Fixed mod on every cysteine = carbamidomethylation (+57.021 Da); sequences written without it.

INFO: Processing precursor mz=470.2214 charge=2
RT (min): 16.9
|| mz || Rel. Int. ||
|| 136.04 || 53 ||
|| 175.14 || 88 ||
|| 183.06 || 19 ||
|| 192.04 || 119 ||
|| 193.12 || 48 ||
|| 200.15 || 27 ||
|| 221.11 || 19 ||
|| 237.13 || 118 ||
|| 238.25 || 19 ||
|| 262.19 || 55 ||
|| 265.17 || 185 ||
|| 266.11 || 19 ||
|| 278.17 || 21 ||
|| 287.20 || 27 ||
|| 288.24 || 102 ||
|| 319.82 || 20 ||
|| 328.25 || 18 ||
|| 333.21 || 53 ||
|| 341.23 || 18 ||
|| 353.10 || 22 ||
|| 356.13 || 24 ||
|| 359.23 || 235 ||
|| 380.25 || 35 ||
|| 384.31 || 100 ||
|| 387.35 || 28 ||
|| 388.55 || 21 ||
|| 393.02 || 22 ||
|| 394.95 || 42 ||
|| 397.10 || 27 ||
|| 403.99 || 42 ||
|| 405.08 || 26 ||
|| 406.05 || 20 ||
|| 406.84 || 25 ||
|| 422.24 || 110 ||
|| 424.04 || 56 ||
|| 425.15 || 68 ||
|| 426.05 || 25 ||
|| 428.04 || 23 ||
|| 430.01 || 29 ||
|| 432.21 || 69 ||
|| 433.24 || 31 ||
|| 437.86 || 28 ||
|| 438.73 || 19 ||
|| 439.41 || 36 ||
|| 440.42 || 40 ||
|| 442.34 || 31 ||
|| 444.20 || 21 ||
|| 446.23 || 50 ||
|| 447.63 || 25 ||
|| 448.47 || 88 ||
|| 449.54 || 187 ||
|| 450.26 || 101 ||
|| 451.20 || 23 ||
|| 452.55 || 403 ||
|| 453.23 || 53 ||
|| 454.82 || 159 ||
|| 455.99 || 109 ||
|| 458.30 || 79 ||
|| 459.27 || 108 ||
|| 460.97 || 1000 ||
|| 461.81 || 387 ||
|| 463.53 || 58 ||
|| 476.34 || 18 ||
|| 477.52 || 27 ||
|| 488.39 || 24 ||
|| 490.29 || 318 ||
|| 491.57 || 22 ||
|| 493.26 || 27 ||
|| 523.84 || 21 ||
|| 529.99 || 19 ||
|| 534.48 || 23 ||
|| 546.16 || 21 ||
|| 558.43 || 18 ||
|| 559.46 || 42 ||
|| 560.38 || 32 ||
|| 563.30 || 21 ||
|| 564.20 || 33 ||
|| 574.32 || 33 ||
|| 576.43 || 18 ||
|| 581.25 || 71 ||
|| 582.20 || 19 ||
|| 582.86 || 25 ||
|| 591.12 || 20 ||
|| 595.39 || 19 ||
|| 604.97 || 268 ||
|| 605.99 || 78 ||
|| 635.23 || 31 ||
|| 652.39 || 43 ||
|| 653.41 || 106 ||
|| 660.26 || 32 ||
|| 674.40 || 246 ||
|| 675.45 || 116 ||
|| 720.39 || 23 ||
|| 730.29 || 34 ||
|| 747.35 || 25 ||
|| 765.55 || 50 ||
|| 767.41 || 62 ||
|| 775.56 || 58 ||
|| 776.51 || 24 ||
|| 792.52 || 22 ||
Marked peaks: 136.04 Imm-Y, 175.14 y(1), 287.20 b(3), 288.24 y(2), 359.23 y(3), 384.31 y(6)++, 422.24 a(4), 432.21 b(4)-H2O, 450.26 b(4), 451.20 b(4) isotope, 460.97 parent-H2O++, 490.29 y(4), 563.30 b(5)-H2O, 564.20 b(5)-NH3, 581.25 b(5), 582.20 b(5) isotope, 635.23 b(6)-NH3, 653.41 y(5), 747.35 b(7)-H2O, 767.41 y(6)
Best candidate: GDNYMAIR (prob. 99%)
Mods: none; Chemical formula: C39H62N12O13S; Source protein: NUDIX hydrolase, conserved (Tb11.01.7290, Q381M2); Measured neutral mass: 938.428 Da

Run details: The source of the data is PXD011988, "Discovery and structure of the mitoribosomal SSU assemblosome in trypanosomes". This sample is of Trypanosoma brucei brucei TREU927 origin. Sample details: strain: TREU927; material: affinity-purified mitoribosomal small subunit assembly intermediate. The peptides result from digestion with trypsin. The mass spectrometer was LTQ Orbitrap Elite. Fragment tolerance: 0.5 m/z.